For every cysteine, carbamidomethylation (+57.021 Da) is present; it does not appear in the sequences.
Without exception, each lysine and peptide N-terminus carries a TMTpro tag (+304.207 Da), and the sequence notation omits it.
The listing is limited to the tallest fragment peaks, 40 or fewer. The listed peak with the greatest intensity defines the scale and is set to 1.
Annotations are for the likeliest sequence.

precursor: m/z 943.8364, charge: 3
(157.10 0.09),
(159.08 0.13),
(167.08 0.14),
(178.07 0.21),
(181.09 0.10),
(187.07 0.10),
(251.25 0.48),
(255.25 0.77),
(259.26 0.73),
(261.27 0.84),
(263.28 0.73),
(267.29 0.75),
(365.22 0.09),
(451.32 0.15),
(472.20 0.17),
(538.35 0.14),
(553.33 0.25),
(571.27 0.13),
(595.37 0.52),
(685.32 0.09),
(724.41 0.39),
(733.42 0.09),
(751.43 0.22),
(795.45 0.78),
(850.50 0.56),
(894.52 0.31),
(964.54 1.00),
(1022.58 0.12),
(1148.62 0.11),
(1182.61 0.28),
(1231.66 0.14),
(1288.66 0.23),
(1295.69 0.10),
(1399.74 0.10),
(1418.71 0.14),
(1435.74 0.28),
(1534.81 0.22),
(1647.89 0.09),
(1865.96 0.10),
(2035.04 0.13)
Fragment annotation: 451.32 y1 +K, 538.35 y2 +S, 595.37 y3 +G, 724.41 y4 +E, 795.45 y5 +A, 894.52 y6 +V, 1022.58 y7 +Q, 1182.61 y8 +C, 1295.69 y9 +I, 1865.96 y15, 553.33 b2 +TF, 751.43 b4 +PT, 850.50 b5 +V, 964.54 b6 +N, 1148.62 b8 +PS, 1435.74 b11 +TGE, 1534.81 b12 +V, 1647.89 b13 +I, 2035.04 b16 +CQV, 733.42 b4-H2O, 1231.66 b9-H2O, 1418.71 b11-NH3, 159.08 int. TG, 187.07 int. GE, 472.20 int. PSTGE, 571.27 int. PSTGEV
ID: TFPTVNPSTGEVICQVAEGSK 99%
Molecular formula: C111[13C]14H203N27[15N]4O40S; Calculated mass: 2828.4875 Da; Mass error: -0.1 ppm; Bonds covered: 15 of 20; Observed mass: 2828.487 Da; Order not shown by the fragments: T1-F2, P3-T4, P7-S8, T9-E11

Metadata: Species sampled: Cricetulus griseus. Recorded for this sample: run type: fraction series; strain: CHO-K1 GS; material: cells; extract: tryptic peptides, high pH reversed-phase fraction; fraction: fraction 3. Cleaved with trypsin. MS instrument: timsTOF Pro.